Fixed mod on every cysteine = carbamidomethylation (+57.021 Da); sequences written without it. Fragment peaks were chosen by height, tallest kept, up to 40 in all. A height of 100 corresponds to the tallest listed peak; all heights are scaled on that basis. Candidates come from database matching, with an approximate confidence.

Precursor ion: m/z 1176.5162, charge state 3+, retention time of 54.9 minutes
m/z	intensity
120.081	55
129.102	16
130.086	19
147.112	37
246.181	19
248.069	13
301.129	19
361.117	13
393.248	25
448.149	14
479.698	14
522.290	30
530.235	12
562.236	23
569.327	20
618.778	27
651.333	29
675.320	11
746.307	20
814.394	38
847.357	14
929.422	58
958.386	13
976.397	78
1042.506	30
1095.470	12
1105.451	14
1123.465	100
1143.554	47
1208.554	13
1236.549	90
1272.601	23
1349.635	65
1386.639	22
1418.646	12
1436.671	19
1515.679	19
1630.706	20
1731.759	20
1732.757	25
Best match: HYTQSETEFLLSCAETDENETLDYEEFVK
Certainty: near certain, 99%
Chemical formula: C153H223N35O59S
Bond coverage: 23 of 28
From protein: Ryanodine receptor 2 (RYR2, Q92736)
Location: 4057-4085
Protein's organism: Homo sapiens
Observed mass: 3526.527 Da
Residues whose order the peaks leave open: H1-Y2, T3-Q4, S5-E6, C13-E15
Peak assignments: 1123.465 b9 | 1236.549 b10 | 976.397 b8 | 1349.635 b11 | 929.422 y7 | 120.081 imm. F | 1143.554 y9 | 814.394 y6 | 147.112 y1 | 522.290 y4 | 1042.506 y8 | 651.333 y5 | 618.778 b10²⁺ | 393.248 y3 | 1732.757 y14 isotope | 562.236 b9²⁺ | 1272.601 y10 | 1386.639 y11 | 1630.706 y13 | 1731.759 y14 | 746.307 b6 | 301.129 b2 | 130.086 y1-NH3 | 246.181 y2 | 1515.679 y12 | 1436.671 b12 | 129.102 y1-H2O | 847.357 b7 | 1105.451 b9-H2O | 448.149 int. SCAE | 479.698 b8-H2O²⁺ | 361.117 int. CAE | 958.386 b8-H2O | 1208.554 a10 | 248.069 int. SC | 1418.646 b12-H2O | 1095.470 a9 | 530.235 b4 | 675.320 b11²⁺

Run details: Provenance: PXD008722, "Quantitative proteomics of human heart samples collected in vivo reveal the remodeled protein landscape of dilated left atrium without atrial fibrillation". Organism: Homo sapiens. The protease used was trypsin. Instrument: Q Exactive; fragmentation: HCD.